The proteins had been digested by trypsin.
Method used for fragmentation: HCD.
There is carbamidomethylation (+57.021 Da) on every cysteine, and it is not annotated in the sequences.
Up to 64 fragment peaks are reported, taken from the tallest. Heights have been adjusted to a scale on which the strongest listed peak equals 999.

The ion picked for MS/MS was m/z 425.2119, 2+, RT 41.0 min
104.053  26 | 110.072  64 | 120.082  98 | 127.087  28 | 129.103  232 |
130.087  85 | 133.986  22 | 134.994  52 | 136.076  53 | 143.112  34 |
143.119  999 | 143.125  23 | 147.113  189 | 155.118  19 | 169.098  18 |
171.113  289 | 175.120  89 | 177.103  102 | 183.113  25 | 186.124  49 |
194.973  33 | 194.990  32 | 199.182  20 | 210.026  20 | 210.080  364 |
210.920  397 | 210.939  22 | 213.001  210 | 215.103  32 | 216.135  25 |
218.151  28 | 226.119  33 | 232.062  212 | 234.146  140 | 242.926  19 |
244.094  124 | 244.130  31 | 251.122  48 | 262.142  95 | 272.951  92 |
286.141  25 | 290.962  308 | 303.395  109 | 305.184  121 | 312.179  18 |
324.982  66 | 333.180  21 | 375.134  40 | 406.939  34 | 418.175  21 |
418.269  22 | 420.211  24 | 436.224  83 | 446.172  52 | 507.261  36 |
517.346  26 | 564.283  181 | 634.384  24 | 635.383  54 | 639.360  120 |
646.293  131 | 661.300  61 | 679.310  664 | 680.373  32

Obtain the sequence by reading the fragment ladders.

Precursor m/z 425.2119, charge 2+, neutral mass 848.409 Da.

With water plus a proton (19.018) as the starting point, the y ladder from the C-terminus reads:
y1 147.113: +128.095 = K
y2 234.146: +87.033 = S
y3 305.184: +71.038 = A
y4 436.224: +131.040 = M
y5 507.261: +71.037 = A
y6 564.283: +57.022 = G
y7 679.310: +115.027 = D
Last y ion to whole peptide (MH+): 170.11 = a gap that could be A + V, or G + L/I

b ions, from the N-terminus, starting at a proton (1.007):
b2 171.113: +170.106 = a gap that could be A + V, or G + L/I
b3 286.141: +115.028 = D

Combined: [170.106 Da]DGAMASK. These steps give only the mass of each gap.

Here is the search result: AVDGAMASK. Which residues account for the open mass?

AV accounts for the 170.106 gap (calc. 170.106).
Whole peptide: calculated 848.406 Da, measured 848.409.

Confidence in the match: 99%
Fragment matches:
104.053 Imm-M
129.103 y1-H2O
130.087 y1-NH3
143.119 a2
147.113 y1
171.113 b2
215.103 VD internal
216.135 y2-H2O
234.146 y2
244.094 DGA internal
286.141 b3
305.184 y3
375.134 DGAM internal
436.224 y4
507.261 y5
564.283 y6
661.300 y7-H2O
679.310 y7